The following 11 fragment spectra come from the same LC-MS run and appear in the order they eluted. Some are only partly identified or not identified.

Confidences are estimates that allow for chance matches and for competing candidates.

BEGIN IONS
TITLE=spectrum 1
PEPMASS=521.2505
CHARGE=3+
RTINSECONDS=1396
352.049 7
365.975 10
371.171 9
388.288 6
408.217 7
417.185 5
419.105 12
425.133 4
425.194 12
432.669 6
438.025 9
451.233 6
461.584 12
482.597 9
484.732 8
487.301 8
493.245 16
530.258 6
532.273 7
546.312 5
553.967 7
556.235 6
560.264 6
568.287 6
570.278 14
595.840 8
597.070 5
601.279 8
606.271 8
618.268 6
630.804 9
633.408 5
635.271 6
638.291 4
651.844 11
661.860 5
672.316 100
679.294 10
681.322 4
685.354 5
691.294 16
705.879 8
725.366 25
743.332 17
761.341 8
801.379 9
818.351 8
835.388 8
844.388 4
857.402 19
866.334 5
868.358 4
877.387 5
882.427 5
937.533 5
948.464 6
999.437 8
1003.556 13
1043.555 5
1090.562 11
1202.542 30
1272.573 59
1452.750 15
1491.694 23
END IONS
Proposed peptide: AFAASEKNYEFER, probability 0.99
Share of listed intensity explained: 31% | From protein: CarboxypepD_reg-like domain-containing protein (SAMN05444388_103111, A0A1M5KKC6) | Taxon: Flavobacterium johnsoniae | Observed mass: 1560.730 Da
Labelled peaks:
451.233  y3
484.732  y7-NH3++
493.245  y7++
601.279  y9++
672.316  y11++
743.332  y5
801.379  b8-H2O
1272.573  y10

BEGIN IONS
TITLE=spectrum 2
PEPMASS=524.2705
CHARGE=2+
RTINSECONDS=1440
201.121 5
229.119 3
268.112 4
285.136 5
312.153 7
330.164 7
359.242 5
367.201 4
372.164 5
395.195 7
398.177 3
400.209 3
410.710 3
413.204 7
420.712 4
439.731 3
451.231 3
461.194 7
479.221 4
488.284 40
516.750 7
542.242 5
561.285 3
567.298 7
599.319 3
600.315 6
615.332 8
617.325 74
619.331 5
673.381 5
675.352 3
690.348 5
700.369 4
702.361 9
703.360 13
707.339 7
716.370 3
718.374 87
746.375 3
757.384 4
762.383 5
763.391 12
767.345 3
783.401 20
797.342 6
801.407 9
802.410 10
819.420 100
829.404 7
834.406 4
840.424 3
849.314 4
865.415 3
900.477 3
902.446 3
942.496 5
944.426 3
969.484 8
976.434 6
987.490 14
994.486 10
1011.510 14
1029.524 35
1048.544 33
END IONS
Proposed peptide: DLTTEEIAR, probability 0.99
Share of listed intensity explained: 50% | From protein: Phosphate ABC transporter substrate-binding protein, PhoT family (SAMN05444388_1118, A0A1M7ESP7) | Taxon: Flavobacterium johnsoniae | Observed mass: 1046.526 Da
Labelled peaks:
201.121  a2
229.119  b2
312.153  b3-H2O
330.164  b3
359.242  y3
413.204  b4-H2O
488.284  y4
542.242  b5-H2O
599.319  y5-H2O
617.325  y5
700.369  y6-H2O
718.374  y6
801.407  y7-H2O
819.420  y7

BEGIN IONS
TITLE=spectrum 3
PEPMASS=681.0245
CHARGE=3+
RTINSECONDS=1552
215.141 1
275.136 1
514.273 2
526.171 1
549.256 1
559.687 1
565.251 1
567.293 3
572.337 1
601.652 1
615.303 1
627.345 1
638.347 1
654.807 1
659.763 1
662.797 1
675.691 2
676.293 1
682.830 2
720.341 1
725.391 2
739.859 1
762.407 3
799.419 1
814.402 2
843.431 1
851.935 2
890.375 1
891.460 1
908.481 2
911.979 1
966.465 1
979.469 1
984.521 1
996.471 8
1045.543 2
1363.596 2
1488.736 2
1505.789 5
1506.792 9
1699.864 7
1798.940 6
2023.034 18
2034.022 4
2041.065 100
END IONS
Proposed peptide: ELVGHGTLTHPHGFGSPIGK, probability 0.90
Share of listed intensity explained: 68% | Observed mass: 2040.052 Da
Labelled peaks:
215.141  a2
514.273  b10-H2O++
567.293  y11++
762.407  y8
814.402  b16++
891.460  y18-NH3++
908.481  b9
1045.543  b10
1488.736  y15-NH3
1505.789  y15
1506.792  y15 M+1
1699.864  y17
1798.940  y18
2041.065  p

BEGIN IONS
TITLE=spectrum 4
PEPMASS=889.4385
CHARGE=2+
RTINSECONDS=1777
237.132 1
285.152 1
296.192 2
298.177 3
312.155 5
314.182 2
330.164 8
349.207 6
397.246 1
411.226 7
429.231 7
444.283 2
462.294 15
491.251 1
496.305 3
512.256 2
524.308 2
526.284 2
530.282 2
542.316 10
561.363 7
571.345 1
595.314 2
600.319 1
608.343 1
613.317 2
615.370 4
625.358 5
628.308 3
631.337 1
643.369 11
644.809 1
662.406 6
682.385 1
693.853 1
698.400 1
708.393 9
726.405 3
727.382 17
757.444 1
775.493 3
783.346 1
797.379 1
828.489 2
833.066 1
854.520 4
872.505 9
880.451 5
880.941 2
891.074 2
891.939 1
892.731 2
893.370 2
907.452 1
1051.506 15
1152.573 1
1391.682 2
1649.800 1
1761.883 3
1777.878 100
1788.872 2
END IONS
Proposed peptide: EVYVHVPTGANYSDVK, probability 0.90
Share of listed intensity explained: 43% | From protein: Endolytic murein transglycosylase (mltG, A0A1M6WH95) | Taxon: Flavobacterium johnsoniae | Observed mass: 1776.862 Da
Labelled peaks:
491.251  b4
628.308  b5
693.853  y13++
727.382  b6
1051.506  y10
1777.878  p

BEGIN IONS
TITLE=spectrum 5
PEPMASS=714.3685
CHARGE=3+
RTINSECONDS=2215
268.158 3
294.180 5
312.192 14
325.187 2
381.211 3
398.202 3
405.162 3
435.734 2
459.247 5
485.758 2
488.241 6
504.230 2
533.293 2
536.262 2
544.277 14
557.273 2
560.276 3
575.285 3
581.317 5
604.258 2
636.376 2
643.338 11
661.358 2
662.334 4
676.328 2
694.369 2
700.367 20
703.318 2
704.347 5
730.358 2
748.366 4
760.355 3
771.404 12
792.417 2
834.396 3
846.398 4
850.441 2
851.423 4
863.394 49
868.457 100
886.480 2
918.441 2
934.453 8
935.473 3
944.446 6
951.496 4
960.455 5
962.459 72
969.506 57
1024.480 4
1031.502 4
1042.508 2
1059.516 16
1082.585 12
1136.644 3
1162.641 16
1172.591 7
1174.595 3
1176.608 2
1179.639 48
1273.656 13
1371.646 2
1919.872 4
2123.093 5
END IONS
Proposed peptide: KMAQTTSDVPITPAGVYSFK, probability 0.99
Share of listed intensity explained: 79% | From protein: Outer membrane protein beta-barrel domain-containing protein (Fjoh_1311, A5FKD0) | Taxon: Flavobacterium johnsoniae | Observed mass: 2140.084 Da
Labelled peaks:
294.180  y2
312.192  internal-PIT
325.187  internal-PAGV
381.211  y3
405.162  internal-TTSD
533.293  y10-NH3++
544.277  y4
575.285  internal-PAGVYS
581.317  y11-H2O++
643.338  y5
700.367  y6
730.358  b7-H2O
748.366  b7
771.404  y7
850.441  y8-H2O
851.423  y8-NH3
863.394  b8
868.457  y8
944.446  b9-H2O
951.496  y9-H2O
962.459  b9
969.506  y9
1059.516  b10
1082.585  y10
1172.591  b11
1179.639  y11
1273.656  b12

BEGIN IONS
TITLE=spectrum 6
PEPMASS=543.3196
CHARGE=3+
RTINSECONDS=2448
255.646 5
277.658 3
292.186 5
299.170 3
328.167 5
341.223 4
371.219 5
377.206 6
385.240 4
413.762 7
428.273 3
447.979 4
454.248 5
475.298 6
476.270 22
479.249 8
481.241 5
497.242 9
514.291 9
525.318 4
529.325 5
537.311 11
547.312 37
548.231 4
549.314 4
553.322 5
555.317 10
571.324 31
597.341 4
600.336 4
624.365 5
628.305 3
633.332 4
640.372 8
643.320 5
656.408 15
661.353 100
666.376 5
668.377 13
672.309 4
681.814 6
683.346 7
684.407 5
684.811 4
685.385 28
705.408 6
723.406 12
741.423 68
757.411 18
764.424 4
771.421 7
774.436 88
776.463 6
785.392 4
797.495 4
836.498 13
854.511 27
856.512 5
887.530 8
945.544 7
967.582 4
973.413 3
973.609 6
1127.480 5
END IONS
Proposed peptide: TKNGLGIGILNAVTEK, probability 0.99
Share of listed intensity explained: 68% | From protein: Uncharacterized protein (Fjoh_1765, A5FJ27) | Taxon: Flavobacterium johnsoniae | Observed mass: 1626.937 Da
Labelled peaks:
299.170  internal-LNA
371.219  b8++
377.206  y3
475.298  b10-H2O++
476.270  y4
514.291  b5
529.325  y10++
537.311  p-H2O+++
547.312  y5
549.314  y11-NH3++
571.324  b6
656.408  a7
661.353  y6
668.377  b14-NH3++
684.407  b7
723.406  b8-H2O
741.423  b8
757.411  y7-NH3
774.436  y7
836.498  b9-H2O
854.511  b9
887.530  y8
967.582  b10

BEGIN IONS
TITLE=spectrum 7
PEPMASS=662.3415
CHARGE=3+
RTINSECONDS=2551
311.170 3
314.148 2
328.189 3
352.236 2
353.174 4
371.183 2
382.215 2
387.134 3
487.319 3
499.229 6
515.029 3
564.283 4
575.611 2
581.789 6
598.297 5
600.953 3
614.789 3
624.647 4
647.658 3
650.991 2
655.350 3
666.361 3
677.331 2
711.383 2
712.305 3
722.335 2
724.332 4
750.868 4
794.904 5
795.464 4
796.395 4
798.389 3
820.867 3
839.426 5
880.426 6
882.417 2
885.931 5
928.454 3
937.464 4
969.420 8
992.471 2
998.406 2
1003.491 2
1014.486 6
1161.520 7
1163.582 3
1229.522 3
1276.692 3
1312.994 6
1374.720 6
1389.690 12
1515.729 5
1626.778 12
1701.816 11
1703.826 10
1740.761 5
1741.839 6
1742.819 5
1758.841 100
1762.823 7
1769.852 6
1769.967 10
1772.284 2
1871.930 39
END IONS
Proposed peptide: ILGNAQNIFSSVNKLDHD, probability 0.90
Share of listed intensity explained: 44% | From protein: argininosuccinate synthase (SAMN05444388_104145, A0A1M5MEG3) | Taxon: Flavobacterium johnsoniae | Observed mass: 1984.003 Da
Labelled peaks:
314.148  internal-NAQ
371.183  y6++
499.229  y9-NH3++
624.647  y17+++
711.383  b7
724.332  y6-NH3
1014.486  y9
1701.816  y15
1741.839  y16-NH3
1758.841  y16
1871.930  y17

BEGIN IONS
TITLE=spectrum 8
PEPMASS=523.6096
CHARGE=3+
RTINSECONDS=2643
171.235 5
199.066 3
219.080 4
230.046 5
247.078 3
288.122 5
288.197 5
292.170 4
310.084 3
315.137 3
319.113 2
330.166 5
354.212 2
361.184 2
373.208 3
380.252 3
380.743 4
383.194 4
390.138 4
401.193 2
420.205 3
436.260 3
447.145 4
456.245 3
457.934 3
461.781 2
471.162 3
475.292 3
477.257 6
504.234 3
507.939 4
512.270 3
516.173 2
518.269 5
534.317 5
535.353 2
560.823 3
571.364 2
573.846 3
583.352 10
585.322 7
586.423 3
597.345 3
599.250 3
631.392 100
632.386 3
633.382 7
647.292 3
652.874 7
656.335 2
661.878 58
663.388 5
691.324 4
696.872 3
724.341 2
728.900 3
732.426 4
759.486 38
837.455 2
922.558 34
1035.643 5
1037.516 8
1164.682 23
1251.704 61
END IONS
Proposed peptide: DMASELYKPFVIR, probability 0.99
Share of listed intensity explained: 66% | From protein: DNA-directed RNA polymerase subunit beta' (rpoC, A5FIJ4) | Taxon: Flavobacterium johnsoniae | Observed mass: 1567.807 Da
Labelled peaks:
219.080  a2
247.078  b2
288.122  internal-ASE
330.166  internal-SEL
380.252  y6++
461.781  y7++
516.173  b5-H2O
573.846  y9-H2O++
631.392  y5
652.874  y11-H2O++
661.878  y11++
759.486  y6
922.558  y7
1035.643  y8
1164.682  y9
1251.704  y10

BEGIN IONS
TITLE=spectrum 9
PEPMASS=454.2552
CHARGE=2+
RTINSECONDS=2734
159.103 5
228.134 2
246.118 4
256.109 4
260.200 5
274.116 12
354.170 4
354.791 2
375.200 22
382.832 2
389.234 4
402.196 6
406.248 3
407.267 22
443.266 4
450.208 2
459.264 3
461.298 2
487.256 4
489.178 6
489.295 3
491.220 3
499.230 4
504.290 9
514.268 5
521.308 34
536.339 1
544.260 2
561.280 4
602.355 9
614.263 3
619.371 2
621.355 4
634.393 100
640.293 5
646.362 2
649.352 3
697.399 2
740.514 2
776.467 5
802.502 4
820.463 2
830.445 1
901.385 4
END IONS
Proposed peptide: SWINFLK, probability 0.99
Share of listed intensity explained: 65% | Observed mass: 906.496 Da
Labelled peaks:
228.134  internal-IN
256.109  b2-H2O
260.200  y2
274.116  b2
375.200  internal-INF
407.267  y3
504.290  y4-NH3
521.308  y4
561.280  internal-WINF
634.393  y5
820.463  y6

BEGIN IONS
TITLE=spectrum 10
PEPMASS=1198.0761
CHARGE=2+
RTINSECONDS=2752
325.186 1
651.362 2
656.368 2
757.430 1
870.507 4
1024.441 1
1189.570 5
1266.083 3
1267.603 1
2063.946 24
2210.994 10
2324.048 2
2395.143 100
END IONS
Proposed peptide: ALFPNITLANTSNSDDSEVMQK, probability 0.60
Observed mass: 2394.138 Da
Labelled peaks:
325.186  internal-PNI
656.368  b6
757.430  b7
870.507  b8
1189.570  p-NH3++
2063.946  y19
2210.994  y20
2395.143  p

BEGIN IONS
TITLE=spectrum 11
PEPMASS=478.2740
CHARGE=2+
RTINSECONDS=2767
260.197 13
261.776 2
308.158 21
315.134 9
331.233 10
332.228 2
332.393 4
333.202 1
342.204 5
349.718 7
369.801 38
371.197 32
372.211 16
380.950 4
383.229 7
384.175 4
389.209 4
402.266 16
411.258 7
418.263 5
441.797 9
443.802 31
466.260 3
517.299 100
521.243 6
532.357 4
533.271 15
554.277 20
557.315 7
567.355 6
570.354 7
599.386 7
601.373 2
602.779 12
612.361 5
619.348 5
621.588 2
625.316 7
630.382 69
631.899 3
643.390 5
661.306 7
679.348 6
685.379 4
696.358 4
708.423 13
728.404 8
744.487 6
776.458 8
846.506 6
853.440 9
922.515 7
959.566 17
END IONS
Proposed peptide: [Gln->pyro-Glu]-QTILDAALK, probability 0.99
Share of listed intensity explained: 43% | Observed mass: 954.533 Da
Labelled peaks:
260.197  y2
308.158  b3-H2O
331.233  y3
342.204  internal-ILD
402.266  y4
517.299  y5
554.277  b5
612.361  y6-H2O
625.316  b6
630.382  y6
696.358  b7

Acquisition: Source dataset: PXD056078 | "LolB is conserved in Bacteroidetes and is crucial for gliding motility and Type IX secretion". The sample was sourced from Flavobacterium johnsoniae. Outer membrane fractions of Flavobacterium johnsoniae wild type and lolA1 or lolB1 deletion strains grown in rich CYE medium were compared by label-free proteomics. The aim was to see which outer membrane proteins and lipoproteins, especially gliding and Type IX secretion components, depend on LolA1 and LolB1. Peptides were produced with trypsin as the protease. Spectra were acquired on timsTOF Pro.